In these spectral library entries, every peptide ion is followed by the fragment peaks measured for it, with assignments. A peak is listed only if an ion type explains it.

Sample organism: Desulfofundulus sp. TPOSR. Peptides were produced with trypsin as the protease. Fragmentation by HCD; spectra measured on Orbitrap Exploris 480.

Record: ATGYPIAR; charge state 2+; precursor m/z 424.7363
136.076 379 imm. Y
141.067 70 internal-TG-18
145.098 250 a2
155.082 80 b2-18
159.077 70 internal-TG
173.093 203 b2
175.120 181 y1
212.104 204 b3-18
228.651 164 y4^2
359.243 41 y3
439.269 93 y4-17
456.295 999 y4
619.363 89 y5
676.380 680 y6
777.435 39 y7
Conf.: 0.99